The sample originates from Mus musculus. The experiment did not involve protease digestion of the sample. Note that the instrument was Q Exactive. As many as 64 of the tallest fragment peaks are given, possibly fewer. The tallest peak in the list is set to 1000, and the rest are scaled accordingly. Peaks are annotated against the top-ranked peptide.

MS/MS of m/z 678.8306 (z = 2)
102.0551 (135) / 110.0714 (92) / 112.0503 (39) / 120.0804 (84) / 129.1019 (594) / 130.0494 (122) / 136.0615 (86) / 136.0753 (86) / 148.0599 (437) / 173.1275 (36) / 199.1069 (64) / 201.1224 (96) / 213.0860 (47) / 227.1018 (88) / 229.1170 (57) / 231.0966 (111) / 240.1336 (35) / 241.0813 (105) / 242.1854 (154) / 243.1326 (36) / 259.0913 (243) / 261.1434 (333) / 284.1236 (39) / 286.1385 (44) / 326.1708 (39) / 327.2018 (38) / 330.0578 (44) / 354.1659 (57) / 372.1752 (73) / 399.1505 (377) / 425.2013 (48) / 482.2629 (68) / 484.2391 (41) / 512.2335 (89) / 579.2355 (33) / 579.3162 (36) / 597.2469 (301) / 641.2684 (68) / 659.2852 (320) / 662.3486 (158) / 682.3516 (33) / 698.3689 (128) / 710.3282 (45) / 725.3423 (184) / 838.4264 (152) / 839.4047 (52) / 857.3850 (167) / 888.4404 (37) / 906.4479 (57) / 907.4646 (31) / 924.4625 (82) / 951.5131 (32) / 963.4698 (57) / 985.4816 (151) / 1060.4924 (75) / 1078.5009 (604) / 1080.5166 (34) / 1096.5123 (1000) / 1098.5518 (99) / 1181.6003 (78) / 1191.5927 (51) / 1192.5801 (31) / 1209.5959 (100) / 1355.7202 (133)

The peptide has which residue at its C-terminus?
Glutamate, symbol E.

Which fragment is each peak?
1096.51  b10
1078.50  b10-H2O
148.06  y1
399.15  int PEGD
261.14  y2
659.29  y6
597.25  int PTPEGD
259.09  b2
857.39  y8
242.19  int LK
985.48  y9
102.06  a1
698.37  b6
130.05  y1-H2O
231.10  a2
241.08  b2-H2O
1209.60  b11
201.12  int DL-CO
512.23  int PEGDL
227.10  int PE
924.46  b8
1181.60  a11
372.18  b3
641.27  y6-H2O
482.26  b4-H2O
199.11  int PT
963.47  b9-H2O
229.12  int DL
906.45  b8-H2O
354.17  b3-H2O
1191.59  b11-H2O
425.20  int PTPE
286.14  int GDL
484.24  y9-H2O 2+
284.12  int PEG
327.20  int KPT
579.32  b5-H2O
243.13  y2-H2O

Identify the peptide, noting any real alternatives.
EELKPTPEGDLE
Confidence: firm, 99%

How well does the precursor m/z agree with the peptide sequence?
The deviation from the calculated m/z of 678.8301 is +0.7 ppm.